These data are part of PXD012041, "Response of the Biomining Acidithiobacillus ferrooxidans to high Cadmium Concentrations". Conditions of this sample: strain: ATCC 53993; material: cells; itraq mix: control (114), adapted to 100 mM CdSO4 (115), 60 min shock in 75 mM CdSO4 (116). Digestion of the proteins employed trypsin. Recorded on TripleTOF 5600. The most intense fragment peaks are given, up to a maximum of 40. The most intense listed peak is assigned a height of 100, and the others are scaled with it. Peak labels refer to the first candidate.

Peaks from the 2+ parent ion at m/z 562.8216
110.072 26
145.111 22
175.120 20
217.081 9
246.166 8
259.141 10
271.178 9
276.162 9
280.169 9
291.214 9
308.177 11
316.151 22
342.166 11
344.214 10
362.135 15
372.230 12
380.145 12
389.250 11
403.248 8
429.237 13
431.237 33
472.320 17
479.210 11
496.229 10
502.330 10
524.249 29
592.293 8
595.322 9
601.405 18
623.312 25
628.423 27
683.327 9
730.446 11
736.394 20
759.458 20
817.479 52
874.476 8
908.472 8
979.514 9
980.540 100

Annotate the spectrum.
175.120 y1 +R; 276.162 y2 +T; 389.250 y3 +I; 502.330 y4 +I; 601.405 y5 +V; 730.446 y6 +E; 817.479 y7 +S; 308.177 b1 +(itraq4)-Y; 524.249 b3 +SE; 623.312 b4 +V; 736.394 b5 +I; 259.141 y2-17; 372.230 y3-17; 595.322 a4; 316.151 int. SEV; 429.237 int. SEVI; 145.111 whole tag

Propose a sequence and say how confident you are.
(itraq4)-YSEVIITR
Estimated confidence: confident
Not ruled out: none in contention